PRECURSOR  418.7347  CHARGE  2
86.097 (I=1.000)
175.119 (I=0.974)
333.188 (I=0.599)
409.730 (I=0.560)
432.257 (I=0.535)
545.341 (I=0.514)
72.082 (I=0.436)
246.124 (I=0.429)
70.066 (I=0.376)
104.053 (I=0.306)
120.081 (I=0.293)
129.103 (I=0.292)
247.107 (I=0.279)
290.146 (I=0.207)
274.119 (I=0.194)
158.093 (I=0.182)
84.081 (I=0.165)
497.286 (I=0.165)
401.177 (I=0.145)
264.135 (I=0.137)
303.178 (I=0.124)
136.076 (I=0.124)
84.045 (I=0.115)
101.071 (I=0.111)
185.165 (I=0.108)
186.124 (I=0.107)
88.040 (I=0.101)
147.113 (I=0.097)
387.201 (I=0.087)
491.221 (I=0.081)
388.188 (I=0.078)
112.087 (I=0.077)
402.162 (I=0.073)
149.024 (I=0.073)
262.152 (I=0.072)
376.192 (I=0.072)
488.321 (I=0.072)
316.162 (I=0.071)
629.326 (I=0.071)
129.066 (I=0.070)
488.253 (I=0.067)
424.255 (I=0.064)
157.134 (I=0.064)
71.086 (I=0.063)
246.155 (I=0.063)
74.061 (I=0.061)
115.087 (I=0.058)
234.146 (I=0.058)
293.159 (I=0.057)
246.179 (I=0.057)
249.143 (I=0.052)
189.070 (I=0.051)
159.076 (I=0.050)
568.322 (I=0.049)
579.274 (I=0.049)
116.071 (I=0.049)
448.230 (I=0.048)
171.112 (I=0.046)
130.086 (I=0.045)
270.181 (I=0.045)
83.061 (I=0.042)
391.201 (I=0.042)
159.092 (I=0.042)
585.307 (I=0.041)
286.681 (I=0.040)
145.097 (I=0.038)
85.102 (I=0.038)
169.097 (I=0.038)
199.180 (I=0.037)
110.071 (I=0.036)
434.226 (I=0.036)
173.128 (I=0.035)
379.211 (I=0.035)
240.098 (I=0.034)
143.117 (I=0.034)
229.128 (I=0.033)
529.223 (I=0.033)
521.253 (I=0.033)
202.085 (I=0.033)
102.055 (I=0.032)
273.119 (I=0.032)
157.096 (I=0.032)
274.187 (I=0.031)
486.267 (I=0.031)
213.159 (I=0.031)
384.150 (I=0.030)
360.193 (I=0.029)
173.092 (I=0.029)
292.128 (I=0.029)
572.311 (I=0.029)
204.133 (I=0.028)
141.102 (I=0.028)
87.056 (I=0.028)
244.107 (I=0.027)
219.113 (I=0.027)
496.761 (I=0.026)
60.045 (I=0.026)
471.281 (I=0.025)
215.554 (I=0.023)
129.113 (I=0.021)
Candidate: QYLVSAR
Conf.: very strong
Chemical formula: C37H61N11O11
Monoisotopic mass: 835.4552 Da
Share of listed intensity explained: 52%
Backbone bonds with an ion: 5 of 6
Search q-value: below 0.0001
Source protein: Deazaflavin-dependent nitroreductase (FRAAL5133, Q0RFH0)
Location: 72-78
Neutral mass: 835.455 Da
Residues whose order the peaks leave open: Q1-Y2
Assignments:
m/z 175.119: y1
m/z 246.155: y2
m/z 333.188: y3
m/z 432.257: y4
m/z 545.341: y5
m/z 292.128: b2
m/z 158.093: y1-NH3
m/z 229.128: y2-NH3
m/z 316.162: y3-NH3
m/z 274.119: b2-H2O
m/z 387.201: b3-H2O
m/z 388.188: b3-NH3
m/z 486.267: b4-H2O
m/z 101.071: a1
m/z 264.135: a2
m/z 409.730: p-H2O²⁺
m/z 159.076: int SA
m/z 185.165: int LV-CO
m/z 213.159: int LV
m/z 60.045: immonium S
m/z 72.082: immonium V
m/z 84.045: immonium Q-NH3
m/z 86.097: immonium L/I
m/z 112.087: immonium R-NH3
m/z 129.113: immonium R
m/z 136.076: immonium Y

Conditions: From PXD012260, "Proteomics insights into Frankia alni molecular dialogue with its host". Sample origin: Frankia alni ACN14a. Sample details: strain: ACN14a. Proteins were digested with trypsin. Acquisition instrument: Q Exactive.